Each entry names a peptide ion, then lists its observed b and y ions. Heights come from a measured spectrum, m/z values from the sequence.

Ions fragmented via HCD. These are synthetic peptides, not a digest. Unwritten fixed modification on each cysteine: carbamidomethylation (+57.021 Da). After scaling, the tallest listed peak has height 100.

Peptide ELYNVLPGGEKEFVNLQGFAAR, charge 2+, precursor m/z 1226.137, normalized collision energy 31
175.12	7	y1
243.13	14	b2
246.16	3	y2
317.19	4	y3
406.20	9	b3
464.26	2	y4
520.24	27	b4
521.28	7	y5
619.31	43	b5
649.34	7	y6
690.38	2	y12++
732.39	10	b6
762.43	5	y7
811.92	3	y15++
845.43	3	b15++
860.44	59	y16++
876.47	14	y8
916.99	17	y17++
966.52	4	y18++
975.54	8	y9
1023.54	5	y19++
1072.53	2	b10
1105.07	5	y20++
1122.61	12	y10
1161.62	2	y21++
1251.65	11	y11
1379.74	7	y12
1476.74	2	b13
1508.79	3	y13
1565.81	5	y14
1622.83	7	y15
1719.88	100	y16
1832.97	15	y17
1932.03	2	y18

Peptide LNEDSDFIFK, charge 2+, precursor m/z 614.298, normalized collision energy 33
147.11	33	y1
228.13	71	b2
294.18	100	y2
357.18	9	b3
407.27	28	y3
472.20	3	b4
554.33	30	y4
557.76	2	y9++
669.36	15	y5
674.26	1	b6
756.39	58	y6
821.33	6	b7
871.42	59	y7
1000.46	81	y8
1114.51	47	y9

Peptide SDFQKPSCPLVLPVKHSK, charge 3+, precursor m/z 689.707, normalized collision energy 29
147.11	6	y1
203.07	6	b2
234.14	6	y2
348.21	19	y6++
350.13	9	b3
371.20	17	y3
404.76	11	y7++
475.71	7	b8++
478.19	11	b4
499.30	7	y4
524.23	17	b9++
559.36	13	y10++
580.77	19	b10++
598.37	2	y5
606.29	4	b5
630.31	9	b11++
639.37	2	y11++
695.42	100	y6
703.34	4	b6
731.42	28	y13++
795.46	13	y14++
808.50	41	y7
907.57	26	y8
933.03	6	y16++
950.40	31	b8
1020.66	4	y9
1117.71	7	y10
1160.54	17	b10
1259.61	11	b11
1372.69	4	b12
1461.82	2	y13

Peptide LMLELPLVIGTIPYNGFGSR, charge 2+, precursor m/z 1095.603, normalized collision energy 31
175.12	5	y1
245.13	55	b2
319.17	4	y3
358.22	29	b3
487.26	58	b4
523.26	100	y5
600.34	13	b5
697.40	9	b6
810.48	4	b7
897.42	45	y8
909.55	12	b8
1010.51	8	y9
1022.63	2	b9
1111.55	6	y10
1168.57	37	y11
1281.66	24	y12
1380.73	8	y13
1590.86	32	y15

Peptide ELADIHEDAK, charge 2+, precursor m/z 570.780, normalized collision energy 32
147.11	28	y1
218.15	100	y2
243.13	31	b2
314.17	3	b3
333.18	14	y3
356.68	13	y6++
414.20	10	y7++
429.20	12	b4
449.72	30	y8++
462.22	24	y4
506.26	13	y9++
542.28	2	b5
599.28	72	y5
679.34	6	b6
712.36	40	y6
808.38	3	b7
827.39	42	y7
898.43	85	y8
923.41	20	b8
994.45	6	b9
1011.51	3	y9

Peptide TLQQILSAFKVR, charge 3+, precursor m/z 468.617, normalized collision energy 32
175.12	18	y1
215.14	32	b2
274.19	13	y2
275.18	6	y4++
310.70	8	y5++
343.20	5	b3
354.21	31	y6++
402.28	17	y3
410.76	32	y7++
467.30	20	y8++
471.26	6	b4
531.33	10	y9++
549.35	32	y4
584.34	3	b5
595.36	13	y10++
620.39	32	y5
651.90	3	y11++
707.42	100	y6
820.50	70	y7
933.59	38	y8
1061.65	5	y9

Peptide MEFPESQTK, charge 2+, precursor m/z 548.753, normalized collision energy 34
147.11	3	y1
248.16	7	y2
261.09	85	b2
345.18	45	y6++
376.22	5	y3
408.16	6	b3
418.71	9	y7++
463.25	30	y4
592.29	16	y5
689.35	100	y6
836.41	42	y7
965.46	9	y8

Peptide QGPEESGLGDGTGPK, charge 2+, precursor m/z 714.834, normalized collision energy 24
186.09	6	b2
244.17	6	y2
301.19	11	y3
412.18	6	b4
459.26	20	y5
541.23	9	b5
574.28	9	y6
622.29	89	y13++
631.30	69	y7
650.80	17	y14++
744.39	17	y8
798.36	3	b8
801.41	60	y9
888.44	100	y10
1017.48	29	y11
1146.53	6	y12
1243.58	11	y13
1300.60	3	y14

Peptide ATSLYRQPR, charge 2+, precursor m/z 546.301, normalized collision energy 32
173.09	100	b2
175.12	70	y1
260.12	38	b3
272.17	89	y2
278.67	8	y4++
360.20	19	y5++
373.21	19	b4
400.23	76	y3
416.74	24	y6++
460.26	51	y7++
510.78	41	y8++
536.27	5	b5
556.33	14	y4
692.37	65	b6
719.39	16	y5
820.43	59	b7
917.48	27	b8
919.51	16	y7

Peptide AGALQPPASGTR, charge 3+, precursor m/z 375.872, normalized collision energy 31
129.07	26	b2
175.12	100	y1
200.10	53	b3
276.17	4	y2
294.66	43	y6++
313.19	36	b4
333.19	9	y3
343.19	47	y7++
420.22	51	y4
441.25	24	b5
491.26	42	y5
538.30	9	b6
588.31	78	y6
685.36	50	y7